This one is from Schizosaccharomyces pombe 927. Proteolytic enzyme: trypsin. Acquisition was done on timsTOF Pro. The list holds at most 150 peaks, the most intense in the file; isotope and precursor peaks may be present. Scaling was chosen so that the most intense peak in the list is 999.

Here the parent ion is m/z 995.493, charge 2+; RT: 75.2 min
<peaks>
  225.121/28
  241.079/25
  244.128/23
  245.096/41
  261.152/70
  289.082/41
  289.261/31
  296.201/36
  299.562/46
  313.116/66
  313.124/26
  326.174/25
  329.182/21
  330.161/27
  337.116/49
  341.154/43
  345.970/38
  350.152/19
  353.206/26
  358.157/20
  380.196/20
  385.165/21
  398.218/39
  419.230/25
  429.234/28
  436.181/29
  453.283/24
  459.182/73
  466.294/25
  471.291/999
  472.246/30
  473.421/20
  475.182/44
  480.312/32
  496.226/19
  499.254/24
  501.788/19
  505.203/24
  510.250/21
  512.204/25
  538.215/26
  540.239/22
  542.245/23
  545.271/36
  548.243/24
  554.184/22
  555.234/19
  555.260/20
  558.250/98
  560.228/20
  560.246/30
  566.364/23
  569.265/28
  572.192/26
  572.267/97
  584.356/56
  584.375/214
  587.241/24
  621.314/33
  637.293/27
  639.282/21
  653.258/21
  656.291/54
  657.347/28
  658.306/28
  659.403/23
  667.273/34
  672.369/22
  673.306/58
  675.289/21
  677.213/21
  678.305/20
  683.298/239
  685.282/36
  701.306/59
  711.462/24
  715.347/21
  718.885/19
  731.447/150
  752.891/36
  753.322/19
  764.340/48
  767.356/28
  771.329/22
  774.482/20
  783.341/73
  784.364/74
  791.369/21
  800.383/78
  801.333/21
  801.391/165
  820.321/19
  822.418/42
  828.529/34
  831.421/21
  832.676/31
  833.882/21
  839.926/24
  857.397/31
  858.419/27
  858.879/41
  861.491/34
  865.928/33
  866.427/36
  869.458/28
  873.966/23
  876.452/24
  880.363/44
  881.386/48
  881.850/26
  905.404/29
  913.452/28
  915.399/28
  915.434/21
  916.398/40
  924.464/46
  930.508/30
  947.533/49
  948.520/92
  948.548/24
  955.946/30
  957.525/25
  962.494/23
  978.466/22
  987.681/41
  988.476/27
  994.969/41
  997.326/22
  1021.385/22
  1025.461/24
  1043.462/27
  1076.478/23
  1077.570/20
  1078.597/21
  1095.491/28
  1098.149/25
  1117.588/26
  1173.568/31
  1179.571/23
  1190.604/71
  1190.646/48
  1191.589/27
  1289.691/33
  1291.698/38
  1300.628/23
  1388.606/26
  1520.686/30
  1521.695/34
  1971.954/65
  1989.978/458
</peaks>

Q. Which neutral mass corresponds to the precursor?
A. Computed: 1988.971 Da. Method: (m/z − 1.00728) × 2.

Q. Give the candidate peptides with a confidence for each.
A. ELSNQEVNESEFLPLNK
Conf.: high

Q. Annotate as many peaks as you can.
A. {"261.152": "y2", "471.291": "y4", "584.375": "y5", "731.447": "y6", "947.533": "y8", "1190.604": "y10", "1289.691": "y11", "330.161": "b3", "572.267": "b5", "701.306": "b6", "800.383": "b7", "1043.462": "b9", "244.128": "y2-17", "453.283": "y4-18", "930.508": "y8-17", "1173.568": "y10-17", "865.928": "y15-17^2", "225.121": "b2-18", "555.234": "b5-17", "683.298": "b6-18", "783.341": "b7-17", "1025.461": "b9-18", "1388.606": "b12-18", "1989.978": "p", "459.182": "int. SNQE", "866.427": "y15-17^2 iso1"}

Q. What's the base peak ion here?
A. The m/z 471.291 peak is y4, meaning the last 4 residues (PLNK), charge 1+.

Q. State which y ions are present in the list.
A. y2, y4, y5, y6, y8, y10 and y11.

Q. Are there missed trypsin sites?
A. No missed cleavages.

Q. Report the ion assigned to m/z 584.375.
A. The signal at m/z 584.375 is annotated y5: the last 5 residues (LPLNK), charge 1+.